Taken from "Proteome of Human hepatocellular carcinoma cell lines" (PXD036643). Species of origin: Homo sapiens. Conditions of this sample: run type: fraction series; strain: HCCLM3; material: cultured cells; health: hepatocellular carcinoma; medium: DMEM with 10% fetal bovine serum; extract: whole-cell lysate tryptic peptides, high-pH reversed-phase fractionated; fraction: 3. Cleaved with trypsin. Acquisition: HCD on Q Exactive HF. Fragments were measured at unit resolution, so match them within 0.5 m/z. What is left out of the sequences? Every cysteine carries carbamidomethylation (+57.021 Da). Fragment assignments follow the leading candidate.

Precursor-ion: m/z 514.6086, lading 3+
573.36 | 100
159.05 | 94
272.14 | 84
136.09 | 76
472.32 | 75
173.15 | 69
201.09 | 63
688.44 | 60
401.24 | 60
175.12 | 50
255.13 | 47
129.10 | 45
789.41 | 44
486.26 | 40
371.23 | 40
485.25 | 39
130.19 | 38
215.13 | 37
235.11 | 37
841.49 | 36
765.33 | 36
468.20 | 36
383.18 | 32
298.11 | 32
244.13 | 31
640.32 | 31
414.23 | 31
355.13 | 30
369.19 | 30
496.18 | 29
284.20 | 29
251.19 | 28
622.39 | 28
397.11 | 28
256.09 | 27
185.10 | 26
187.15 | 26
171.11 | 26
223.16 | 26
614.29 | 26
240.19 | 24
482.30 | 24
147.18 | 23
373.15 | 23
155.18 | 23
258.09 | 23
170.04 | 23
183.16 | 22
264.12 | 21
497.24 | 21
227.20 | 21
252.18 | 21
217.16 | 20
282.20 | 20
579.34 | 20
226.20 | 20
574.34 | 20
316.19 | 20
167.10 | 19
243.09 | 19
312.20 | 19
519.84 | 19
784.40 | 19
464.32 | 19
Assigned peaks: y1 175.12, y2 272.14, y3 371.23, y4 472.32, y5 573.36, y6 688.44, y7 789.41, b2 258.09, b3 373.15, b3^2+ 187.15, b4 486.26, b6 640.32, b9^2+ 485.25, b2-18 240.19, b3-18 355.13, b4-18 468.20, b6-18 622.39, y5 13C 574.34
Top hit: EKDIPGLTDTTVPR
Confidence: confident, 99%
Molecular formula: C66H112N18O24 | Explained intensity: 35% | Observed mass: 1540.804 Da | Order taken from the database: E1-K2, P5-G6